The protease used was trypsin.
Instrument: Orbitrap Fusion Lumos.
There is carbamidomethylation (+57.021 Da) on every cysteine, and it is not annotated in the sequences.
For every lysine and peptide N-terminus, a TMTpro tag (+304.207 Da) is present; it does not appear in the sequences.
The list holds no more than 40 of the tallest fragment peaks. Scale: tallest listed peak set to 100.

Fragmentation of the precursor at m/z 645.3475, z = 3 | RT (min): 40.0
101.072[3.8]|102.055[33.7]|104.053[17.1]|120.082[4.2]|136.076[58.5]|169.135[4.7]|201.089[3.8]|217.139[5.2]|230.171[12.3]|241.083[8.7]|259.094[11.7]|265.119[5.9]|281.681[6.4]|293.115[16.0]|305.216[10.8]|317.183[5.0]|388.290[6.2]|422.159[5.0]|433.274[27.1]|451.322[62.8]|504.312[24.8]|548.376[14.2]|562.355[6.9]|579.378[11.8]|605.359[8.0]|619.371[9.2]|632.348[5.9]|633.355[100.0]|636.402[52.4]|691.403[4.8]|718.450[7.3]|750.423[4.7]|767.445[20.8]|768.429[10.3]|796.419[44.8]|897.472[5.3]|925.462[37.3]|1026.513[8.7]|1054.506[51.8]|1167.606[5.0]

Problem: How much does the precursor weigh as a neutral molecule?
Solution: 1933.021 Da, where the mass equals 3 times (m/z − 1.00728).

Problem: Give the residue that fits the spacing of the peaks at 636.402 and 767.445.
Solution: Spacing 131.043 -> methionine (M), residue mass 131.040.

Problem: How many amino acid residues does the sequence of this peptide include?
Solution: Its length is 11 residues.

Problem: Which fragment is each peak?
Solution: b3+ = 633.355, y1+ = 451.322, imm(Y) = 136.076, y3+ = 636.402, b6+ = 1054.506, b4+ = 796.419, b5+ = 925.462, imm(E) = 102.055, b1+ = 433.274, b2+ = 504.312, y4+ = 767.445, imm(M) = 104.053, internal-EY = 293.115, y2+ = 579.378, internal-EE = 259.094, tag ion = 305.216, a4+ = 768.429, y3-NH3+ = 619.371, internal-EE-H2O = 241.083, a6+ = 1026.513, a3+ = 605.359, y2-NH3+ = 562.355, y2-NH3++ = 281.681, internal-EY-CO = 265.119, a5+ = 897.472, internal-EYE = 422.159, y4-NH3+ = 750.423, imm(Q) = 101.072, internal-AE = 201.089

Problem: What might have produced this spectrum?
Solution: QAEYEELMGQK 0.99

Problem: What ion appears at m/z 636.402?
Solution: It is y3+ at m/z 636.402: the last 3 residues (GQK), charge 1+.

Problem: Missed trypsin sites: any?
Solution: There are none.